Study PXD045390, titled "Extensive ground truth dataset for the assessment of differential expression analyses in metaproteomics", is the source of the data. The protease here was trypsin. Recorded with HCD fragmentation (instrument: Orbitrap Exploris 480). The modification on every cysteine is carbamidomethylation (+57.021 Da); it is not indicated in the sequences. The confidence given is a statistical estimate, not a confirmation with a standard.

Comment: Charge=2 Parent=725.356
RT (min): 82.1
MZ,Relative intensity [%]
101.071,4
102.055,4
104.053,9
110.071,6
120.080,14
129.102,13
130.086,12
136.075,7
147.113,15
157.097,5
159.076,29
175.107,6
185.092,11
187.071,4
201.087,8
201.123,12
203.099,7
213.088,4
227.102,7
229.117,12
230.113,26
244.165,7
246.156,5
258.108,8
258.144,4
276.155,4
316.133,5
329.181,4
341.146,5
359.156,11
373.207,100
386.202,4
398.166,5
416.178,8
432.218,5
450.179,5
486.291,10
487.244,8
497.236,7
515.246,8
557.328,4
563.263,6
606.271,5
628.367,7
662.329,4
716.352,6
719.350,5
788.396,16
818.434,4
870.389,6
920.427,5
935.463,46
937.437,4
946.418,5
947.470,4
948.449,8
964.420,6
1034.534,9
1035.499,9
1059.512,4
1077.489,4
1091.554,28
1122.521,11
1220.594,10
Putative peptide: TGAEGVFCAAIPEK
Estimated probability: 0.99
Theoretical neutral mass: 1448.6970 Da
Matched intensity: 69%
Cleavages seen: 12 of 13
Peak labels:
- E immonium, 102.055
- F immonium, 120.080
- y1-H2O+, 129.102
- y1-NH3+, 130.086
- y1+, 147.113
- int(GV), 157.097
- b2+, 159.076
- int(EG), 187.071
- int(AE), 201.087
- int(PE), 227.102
- b3+, 230.113
- int(GAE), 258.108
- y2-H2O+, 258.144
- y2+, 276.155
- b4-H2O+, 341.146
- b4+, 359.156
- y3+, 373.207
- b5-H2O+, 398.166
- b5+, 416.178
- int(FCAA), 450.179
- y4+, 486.291
- b6-H2O+, 497.236
- b6+, 515.246
- y5+, 557.328
- y6+, 628.367
- prec-H2O++, 716.352
- y7+, 788.396
- y8+, 935.463
- b10+, 964.420
- y9+, 1034.534
- y10+, 1091.554
- y11+, 1220.594